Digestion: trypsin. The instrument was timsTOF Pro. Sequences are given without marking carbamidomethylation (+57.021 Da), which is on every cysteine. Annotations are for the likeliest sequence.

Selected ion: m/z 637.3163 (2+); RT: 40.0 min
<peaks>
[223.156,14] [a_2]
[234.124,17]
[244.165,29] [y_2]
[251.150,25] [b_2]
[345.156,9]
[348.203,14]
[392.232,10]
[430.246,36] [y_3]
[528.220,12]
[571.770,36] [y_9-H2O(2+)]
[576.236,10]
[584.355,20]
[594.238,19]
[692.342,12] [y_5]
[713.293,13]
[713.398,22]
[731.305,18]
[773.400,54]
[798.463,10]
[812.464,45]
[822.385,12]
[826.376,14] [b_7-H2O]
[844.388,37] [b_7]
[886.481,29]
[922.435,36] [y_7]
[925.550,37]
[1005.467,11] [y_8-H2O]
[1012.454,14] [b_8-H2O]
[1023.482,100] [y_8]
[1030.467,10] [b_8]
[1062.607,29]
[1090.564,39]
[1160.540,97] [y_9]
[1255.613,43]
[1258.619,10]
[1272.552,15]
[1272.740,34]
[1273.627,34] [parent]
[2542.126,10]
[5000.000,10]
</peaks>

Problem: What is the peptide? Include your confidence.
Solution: IHTTEFDWPK [99%]

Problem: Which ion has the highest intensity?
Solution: The ion y_8 accounts for m/z 1023.482: the last 8 residues (TTEFDWPK), charge 1+.

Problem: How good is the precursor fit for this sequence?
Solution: Taking 637.3142 as the calculated m/z, the error equals +3.3 ppm.

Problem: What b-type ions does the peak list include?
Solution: b2, b7 and b8.

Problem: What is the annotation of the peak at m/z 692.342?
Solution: The ion at m/z 692.342 is y_5, corresponding to the last 5 residues (FDWPK), charge 1+.